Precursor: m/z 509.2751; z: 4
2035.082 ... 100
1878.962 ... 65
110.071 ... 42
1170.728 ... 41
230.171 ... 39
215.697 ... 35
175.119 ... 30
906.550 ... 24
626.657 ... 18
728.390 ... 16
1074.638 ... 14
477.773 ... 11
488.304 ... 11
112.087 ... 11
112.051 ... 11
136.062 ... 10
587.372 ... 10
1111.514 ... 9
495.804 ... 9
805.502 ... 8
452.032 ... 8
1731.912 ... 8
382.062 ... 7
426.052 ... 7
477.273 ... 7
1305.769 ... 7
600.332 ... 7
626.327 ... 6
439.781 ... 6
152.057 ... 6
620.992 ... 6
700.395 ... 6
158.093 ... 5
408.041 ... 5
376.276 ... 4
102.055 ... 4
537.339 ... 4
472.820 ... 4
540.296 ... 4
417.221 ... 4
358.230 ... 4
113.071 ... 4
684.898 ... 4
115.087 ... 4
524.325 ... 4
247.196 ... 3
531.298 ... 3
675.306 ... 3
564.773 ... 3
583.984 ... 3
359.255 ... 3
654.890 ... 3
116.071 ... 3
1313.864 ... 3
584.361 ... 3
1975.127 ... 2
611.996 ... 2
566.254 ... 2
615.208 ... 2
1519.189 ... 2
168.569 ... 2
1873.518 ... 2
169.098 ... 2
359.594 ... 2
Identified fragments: 175.119: y1, 417.221: y3, 675.306: y5, 564.773: y9(2+), 805.502: b3, 906.550: b4, 1074.638: b6, 1731.912: b11, 158.093: y1-17, 1111.514: y9-17, 102.055: Imm-E, 112.087: Imm-R-17, 230.171: tag ion
Top hit: (+229.16)-K(+229.16)SMTPAEREENQR [confident]
Precursor error: -0.8 ppm; Bond coverage: 7 of 12; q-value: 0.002; Protein match: Nucleosome-remodeling factor subunit BPTF (BPTF, Q12830); Protein positions: 2681-2693; Protein's organism: Homo sapiens; Precursor neutral mass: 2033.071 Da; Residues the ladder does not order: K1-M3, P5-A6, E7-R8

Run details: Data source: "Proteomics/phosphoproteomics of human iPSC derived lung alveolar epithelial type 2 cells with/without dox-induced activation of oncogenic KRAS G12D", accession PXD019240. The biological source of the sample is Homo sapiens. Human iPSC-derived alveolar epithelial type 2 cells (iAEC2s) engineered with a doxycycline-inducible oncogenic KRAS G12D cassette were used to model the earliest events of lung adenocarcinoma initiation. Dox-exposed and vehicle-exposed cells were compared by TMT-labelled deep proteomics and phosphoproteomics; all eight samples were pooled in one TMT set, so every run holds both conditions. Sample details: strain: iPSC line with NKX2-1 GFP and SFTPC tdTomato reporters; material: iPSC-derived alveolar epithelial type 2 cells; genotype: doxycycline-inducible KRAS G12D in AAVS1; extract: whole proteome; tmt mix: doxycycline vs vehicle. Digestion: trypsin. Spectra were acquired on Q Exactive HF-X. Peaks come from MaxQuant's processed lists, in which most multiply charged fragments are given as 1+.